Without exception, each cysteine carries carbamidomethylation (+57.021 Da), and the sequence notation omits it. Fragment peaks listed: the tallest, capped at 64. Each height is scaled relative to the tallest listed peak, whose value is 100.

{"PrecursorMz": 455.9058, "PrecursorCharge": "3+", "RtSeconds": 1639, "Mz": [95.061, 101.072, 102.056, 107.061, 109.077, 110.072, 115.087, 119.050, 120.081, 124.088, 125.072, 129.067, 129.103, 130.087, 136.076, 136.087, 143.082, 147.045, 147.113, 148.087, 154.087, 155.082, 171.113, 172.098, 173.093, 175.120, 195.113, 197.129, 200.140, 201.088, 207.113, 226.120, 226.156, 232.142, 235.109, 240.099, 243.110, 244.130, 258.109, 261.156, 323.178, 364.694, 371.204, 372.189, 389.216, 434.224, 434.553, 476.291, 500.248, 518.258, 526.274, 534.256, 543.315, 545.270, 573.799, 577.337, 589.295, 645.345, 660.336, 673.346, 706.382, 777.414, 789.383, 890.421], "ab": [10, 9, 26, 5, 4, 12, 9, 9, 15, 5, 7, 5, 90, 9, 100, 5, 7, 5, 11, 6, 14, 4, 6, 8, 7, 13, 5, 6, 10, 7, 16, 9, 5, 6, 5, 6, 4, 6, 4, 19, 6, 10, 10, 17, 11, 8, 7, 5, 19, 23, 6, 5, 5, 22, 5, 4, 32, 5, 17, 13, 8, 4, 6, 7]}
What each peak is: 101.072: imm Q, 102.056: imm E, 115.087: internal AA-CO, 129.103: y1-H2O, 130.087: y1-NH3, 136.076: imm Y, 143.082: internal AA, 147.113: y1, 173.093: internal EA-CO, 195.113: y3++, 200.140: internal AK, 201.088: internal EA, 207.113: a2, 235.109: b2, 240.099: internal EQ-H2O, 243.110: internal QN, 244.130: y2-NH3, 258.109: internal EQ, 261.156: y2, 371.204: y3-H2O, 372.189: y3-NH3, 389.216: y3, 476.291: b4, 500.248: y4-H2O, 518.258: y4, 577.337: b5, 589.295: y5, 660.336: y6, 706.382: b6, 777.414: b7, 789.383: y7, 890.421: y8
Candidate: YAKLTEAAEQNK
ID confidence: near certain, 99%
Modifications: none | Monoisotopic mass: 1364.6936 Da | Mass error: +1.4 ppm | Explained intensity: 67% | Bond coverage: 9 of 11 | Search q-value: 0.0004 | Residues whose order the peaks leave open: Y1-A2, K3-L4

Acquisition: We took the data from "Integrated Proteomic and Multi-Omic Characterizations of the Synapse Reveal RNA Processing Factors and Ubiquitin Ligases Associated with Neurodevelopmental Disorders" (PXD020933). Species listed for the study: Homo sapiens and Mus musculus. The sample: material: cortex; genotype: wild type; treatment: immunoprecipitation with anti-CUL3; time: adult; extract: immunoprecipitate. The protease used was trypsin. Which instrument and fragmentation? Q Exactive and HCD.